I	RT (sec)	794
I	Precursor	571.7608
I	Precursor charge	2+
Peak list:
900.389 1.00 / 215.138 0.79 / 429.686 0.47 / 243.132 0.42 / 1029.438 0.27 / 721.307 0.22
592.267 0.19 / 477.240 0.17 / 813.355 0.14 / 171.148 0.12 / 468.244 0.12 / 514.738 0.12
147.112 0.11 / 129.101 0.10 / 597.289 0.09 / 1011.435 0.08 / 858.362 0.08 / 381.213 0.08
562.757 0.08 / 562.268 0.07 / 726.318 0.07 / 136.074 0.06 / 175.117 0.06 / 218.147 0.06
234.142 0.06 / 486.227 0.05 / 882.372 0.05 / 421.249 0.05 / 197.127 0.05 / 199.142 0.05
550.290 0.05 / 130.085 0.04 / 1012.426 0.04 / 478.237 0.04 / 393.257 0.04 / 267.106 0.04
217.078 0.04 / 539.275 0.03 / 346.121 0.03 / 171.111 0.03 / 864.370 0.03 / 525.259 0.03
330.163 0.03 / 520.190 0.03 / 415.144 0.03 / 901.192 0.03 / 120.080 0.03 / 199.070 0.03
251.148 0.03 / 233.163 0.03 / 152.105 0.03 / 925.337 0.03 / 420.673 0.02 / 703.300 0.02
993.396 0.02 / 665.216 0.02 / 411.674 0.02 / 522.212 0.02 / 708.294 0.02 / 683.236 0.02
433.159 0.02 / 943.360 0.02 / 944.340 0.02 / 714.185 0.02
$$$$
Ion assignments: 900.389 is y8, 215.138 is a2, 243.132 is b2, 1029.438 is y9, 813.355 is y7, 468.244 is y4, 147.112 is y1, 129.101 is y1-H2O, 597.289 is y5, 1011.435 is y9-H2O, 381.213 is y3, 562.757 is parent-H2O++, 726.318 is y6, 136.074 is immonium Y, 218.147 is y2, 882.372 is y8-H2O, 130.085 is y1-NH3, 1012.426 is y9-NH3, 346.121 is int(SEE), 330.163 is b3
Peptide candidates:
1) LESSEESYAK (high)
Mods: none
Monoisotopic mass: 1141.5139 Da
Explained intensity: 58%
Cleavages seen: 9 of 9
Source protein: Structural maintenance of chromosomes protein 4 (smc-4, Q20060)
Organism: Caenorhabditis elegans
Precursor neutral mass: 1141.507 Da
Stretches of unproven order: none

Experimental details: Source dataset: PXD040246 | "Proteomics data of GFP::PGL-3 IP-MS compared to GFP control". The analysed material came from Caenorhabditis elegans. The proteins were cleaved with trypsin. Data were collected with HCD fragmentation on Orbitrap Exploris 480.